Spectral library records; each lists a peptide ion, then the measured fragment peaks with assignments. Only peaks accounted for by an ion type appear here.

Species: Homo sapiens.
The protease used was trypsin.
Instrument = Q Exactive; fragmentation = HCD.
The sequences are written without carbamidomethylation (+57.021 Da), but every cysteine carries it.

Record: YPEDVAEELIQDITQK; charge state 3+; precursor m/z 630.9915
130.0874 9 y1-NH3+
136.0770 9 imm Y
147.1160 20 y1+
257.1652 9 y2-H2O+
258.1491 12 y2-NH3+
275.1740 18 y2+
342.1331 20 PED internal
355.2382 26 LIQ internal
357.1800 18 IQD internal
357.6983 14 y6-H2O++
359.1858 6 y3-NH3+
376.2246 46 y3+
423.2440 6 y7++
441.2038 25 PEDV internal
489.3134 25 y4+
505.2006 13 b4+
512.2389 13 PEDVA internal
604.3308 64 y5+
675.3052 21 b6+
715.3665 58 y6-NH3+
732.3973 100 y6+
804.3531 30 b7+
845.4767 49 y7+
905.3979 9 a8+
933.4056 92 b8+
958.5704 16 y8+
1028.4663 9 b9-H2O+
1046.4932 35 b9+
1087.5780 7 y9+
Match confidence: very strong

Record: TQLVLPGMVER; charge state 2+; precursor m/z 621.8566
86.0974 100 imm L/I
101.0722 7 imm Q
102.0561 9 imm E
175.1210 10 y1+
230.1165 29 b2+
326.1744 3 b3-NH3+
343.2028 13 b3+
442.2711 4 b4+
688.3535 27 y6+
801.4384 15 y7+
900.5081 14 y8+
Match confidence: very strong

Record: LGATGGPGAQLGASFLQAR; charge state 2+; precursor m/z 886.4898
171.1154 13 b2+
175.1208 36 y1+
242.1507 17 b3+
634.3580 16 y5+
658.3655 44 y13++
686.8614 17 y14++
721.3934 31 y6+
792.4277 31 y7+
810.4067 16 b10+
849.4645 100 y8+
962.5515 73 y9+
1161.6229 21 y11+
1315.7162 65 y13+
1372.7260 31 y14+
Match confidence: very strong

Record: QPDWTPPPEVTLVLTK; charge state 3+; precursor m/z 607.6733
129.1039 50 y1-H2O+
130.0864 20 y1-NH3+
147.1130 53 y1+
159.0938 31 imm W
226.1199 17 b2+
460.3183 23 y4+
548.8382 62 y10++
573.4109 21 y5+
597.3677 29 y11++
610.2642 80 b5-H2O+
628.2751 100 b5+
639.3665 27 y12-NH3++
674.4471 46 y6+
773.5270 32 y7+
902.5679 19 y8+
999.6310 94 y9+
1096.6676 42 y10+
Match confidence: very strong